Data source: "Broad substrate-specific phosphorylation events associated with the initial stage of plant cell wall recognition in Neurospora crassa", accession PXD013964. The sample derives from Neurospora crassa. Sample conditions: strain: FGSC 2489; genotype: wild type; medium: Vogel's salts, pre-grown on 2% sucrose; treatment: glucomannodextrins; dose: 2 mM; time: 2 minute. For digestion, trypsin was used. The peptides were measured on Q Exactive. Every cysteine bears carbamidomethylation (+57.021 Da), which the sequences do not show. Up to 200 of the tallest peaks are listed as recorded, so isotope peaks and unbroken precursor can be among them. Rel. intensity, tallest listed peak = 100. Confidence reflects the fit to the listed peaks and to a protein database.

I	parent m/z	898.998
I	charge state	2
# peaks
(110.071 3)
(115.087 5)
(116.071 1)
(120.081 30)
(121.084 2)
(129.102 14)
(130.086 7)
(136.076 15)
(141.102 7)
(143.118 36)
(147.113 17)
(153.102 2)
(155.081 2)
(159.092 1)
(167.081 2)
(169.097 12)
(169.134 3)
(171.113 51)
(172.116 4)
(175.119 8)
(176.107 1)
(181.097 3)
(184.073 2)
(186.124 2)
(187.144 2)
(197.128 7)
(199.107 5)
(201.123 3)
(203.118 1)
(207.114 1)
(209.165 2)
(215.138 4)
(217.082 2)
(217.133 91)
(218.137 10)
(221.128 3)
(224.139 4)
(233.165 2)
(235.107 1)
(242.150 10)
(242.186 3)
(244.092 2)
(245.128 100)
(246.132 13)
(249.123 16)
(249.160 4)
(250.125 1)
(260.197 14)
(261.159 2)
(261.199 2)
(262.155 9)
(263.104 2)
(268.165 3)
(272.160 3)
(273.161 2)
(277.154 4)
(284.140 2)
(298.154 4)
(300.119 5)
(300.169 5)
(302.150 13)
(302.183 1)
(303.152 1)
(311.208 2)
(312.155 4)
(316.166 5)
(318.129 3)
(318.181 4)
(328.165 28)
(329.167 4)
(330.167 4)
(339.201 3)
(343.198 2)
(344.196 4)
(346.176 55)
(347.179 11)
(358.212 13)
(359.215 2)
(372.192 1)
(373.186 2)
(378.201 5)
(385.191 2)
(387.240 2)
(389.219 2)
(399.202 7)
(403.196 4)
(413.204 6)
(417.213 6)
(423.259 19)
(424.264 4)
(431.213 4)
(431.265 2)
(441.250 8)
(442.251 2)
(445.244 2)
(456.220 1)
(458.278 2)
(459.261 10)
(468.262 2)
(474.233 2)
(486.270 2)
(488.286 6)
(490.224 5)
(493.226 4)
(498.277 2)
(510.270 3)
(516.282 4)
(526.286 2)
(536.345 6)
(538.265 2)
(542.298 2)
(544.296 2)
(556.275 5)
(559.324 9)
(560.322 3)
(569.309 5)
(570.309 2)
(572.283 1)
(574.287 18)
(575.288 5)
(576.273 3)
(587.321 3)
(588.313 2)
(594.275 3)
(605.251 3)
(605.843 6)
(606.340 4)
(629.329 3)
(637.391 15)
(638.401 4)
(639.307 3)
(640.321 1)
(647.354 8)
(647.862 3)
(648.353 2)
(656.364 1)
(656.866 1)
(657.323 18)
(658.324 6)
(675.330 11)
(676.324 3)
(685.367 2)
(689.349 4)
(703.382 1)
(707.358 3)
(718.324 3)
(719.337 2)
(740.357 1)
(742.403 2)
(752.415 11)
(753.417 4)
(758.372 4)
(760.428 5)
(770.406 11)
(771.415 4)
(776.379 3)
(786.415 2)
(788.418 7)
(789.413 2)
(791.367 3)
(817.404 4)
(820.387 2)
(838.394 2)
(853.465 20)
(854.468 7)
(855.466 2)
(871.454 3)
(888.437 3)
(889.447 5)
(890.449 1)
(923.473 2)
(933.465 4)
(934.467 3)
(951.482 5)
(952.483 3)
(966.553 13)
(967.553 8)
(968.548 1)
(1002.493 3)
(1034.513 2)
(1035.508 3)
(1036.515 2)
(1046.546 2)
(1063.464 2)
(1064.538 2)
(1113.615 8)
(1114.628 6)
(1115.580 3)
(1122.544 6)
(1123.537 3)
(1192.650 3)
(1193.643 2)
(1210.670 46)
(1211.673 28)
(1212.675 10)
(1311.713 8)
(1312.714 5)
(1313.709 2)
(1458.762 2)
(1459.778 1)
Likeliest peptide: GLAPFTPFLTDTIYLK
Posterior probability: 0.99
PTMs: none | Formula: C88H133N17O23 | Monoisotopic mass: 1795.9760 Da | Matched intensity: 52% | Bonds covered: 14 of 15 | Source protein: Isoleucine--tRNA ligase, cytoplasmic (NCU03575, Q1K4T0) | Organism: Neurospora crassa | Order not fixed by the main ion series: G1-L2
Labelled peaks: 147.113 (y1); 260.197 (y2); 423.259 (y3); 536.345 (y4); 637.391 (y5); 752.415 (y6); 853.465 (y7); 966.553 (y8); 1113.615 (y9); 1210.670 (y10); 605.843 (y10++); 1311.713 (y11); 656.364 (y11++); 171.113 (b2); 242.150 (b3); 339.201 (b4); 486.270 (b5); 587.321 (b6); 129.102 (y1-H2O); 130.086 (y1-NH3); 242.186 (y2-H2O); 1192.650 (y10-H2O); 647.354 (y11-H2O++); 153.102 (b2-H2O); 224.139 (b3-H2O); 468.262 (b5-H2O); 569.309 (b6-H2O); 143.118 (a2); 311.208 (a4); 458.278 (a5); 559.324 (a6); 300.119 (internal TDT-H2O); 312.155 (internal LTD-H2O); 316.166 (internal APF); 318.129 (internal TDT); 328.165 (internal PFT-H2O); 330.167 (internal LTD); 346.176 (internal PFT); 358.212 (internal PFL); 378.201 (internal TIY); 417.213 (internal APFT); 431.213 (internal LTDT); 459.261 (internal TPFL); 493.226 (internal DTIY); 574.287 (internal PFLTD); 675.330 (internal PFLTDT); 703.382 (internal PFTPFL); 120.081 (imm F); 136.076 (imm Y); 121.084 (imm F isotope); 172.116 (b2 isotope); 261.199 (y2 isotope); 329.167 (internal PFT-H2O isotope); 347.179 (internal PFT isotope); 359.215 (internal PFL isotope); 424.264 (y3 isotope); 560.322 (a6 isotope); 570.309 (b6-H2O isotope); 575.288 (internal PFLTD isotope); 606.340 (y10++ isotope); 656.866 (y11++ isotope); 753.417 (y6 isotope); 854.468 (y7 isotope); 855.466 (y7 2nd isotope); 967.553 (y8 isotope); 968.548 (y8 2nd isotope); 1114.628 (y9 isotope); 1193.643 (y10-H2O isotope); 1211.673 (y10 isotope); 1212.675 (y10 2nd isotope); 1312.714 (y11 isotope); 1313.709 (y11 2nd isotope)